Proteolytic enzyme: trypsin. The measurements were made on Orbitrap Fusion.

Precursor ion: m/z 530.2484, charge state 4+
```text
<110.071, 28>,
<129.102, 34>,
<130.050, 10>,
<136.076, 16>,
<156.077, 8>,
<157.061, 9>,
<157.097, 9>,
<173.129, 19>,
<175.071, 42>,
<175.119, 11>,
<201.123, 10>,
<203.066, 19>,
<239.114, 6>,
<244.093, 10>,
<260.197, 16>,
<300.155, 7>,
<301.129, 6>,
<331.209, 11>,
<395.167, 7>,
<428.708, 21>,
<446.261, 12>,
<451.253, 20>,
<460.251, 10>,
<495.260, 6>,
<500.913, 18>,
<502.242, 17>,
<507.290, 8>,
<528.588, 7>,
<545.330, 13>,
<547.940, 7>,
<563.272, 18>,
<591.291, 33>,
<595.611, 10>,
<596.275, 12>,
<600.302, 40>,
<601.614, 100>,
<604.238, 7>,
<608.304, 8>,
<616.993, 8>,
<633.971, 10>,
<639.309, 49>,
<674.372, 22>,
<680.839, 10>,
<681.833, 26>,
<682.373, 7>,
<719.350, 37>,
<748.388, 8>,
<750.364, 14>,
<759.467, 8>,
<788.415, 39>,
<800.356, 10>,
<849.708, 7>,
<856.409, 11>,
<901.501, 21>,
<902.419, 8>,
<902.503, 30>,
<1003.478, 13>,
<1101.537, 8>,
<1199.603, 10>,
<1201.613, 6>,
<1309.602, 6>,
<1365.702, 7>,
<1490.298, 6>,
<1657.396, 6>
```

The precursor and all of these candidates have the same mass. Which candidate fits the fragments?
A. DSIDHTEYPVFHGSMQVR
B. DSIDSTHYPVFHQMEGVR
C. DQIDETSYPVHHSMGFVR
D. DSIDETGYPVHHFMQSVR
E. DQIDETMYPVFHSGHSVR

The answer is B.

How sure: 99%
Identified fragments: y1 = 175.119, y3 = 331.209, y4 = 460.251, y5 = 591.291, y6 = 719.350, y7 = 856.409, y7^2+ = 428.708, y8 = 1003.478, y8^2+ = 502.242, y10 = 1199.603, y10^2+ = 600.302, y11^2+ = 681.833, y12^2+ = 750.364, y14^3+ = 563.272, y15^3+ = 601.614, y16^3+ = 639.309, b2 = 203.066, a2 = 175.071, int SI-CO = 173.129, int SI = 201.123, int TH = 239.114, int HY = 301.129, immonium H = 110.071, immonium Y = 136.076
Likely interfering peptide: GVINEVADLK/2 at m/z 529.30, with b2 = 157.097, y2 = 260.197, y4 = 446.261, y5 = 545.330, y6 = 674.372, y7 = 788.415, y8 = 901.501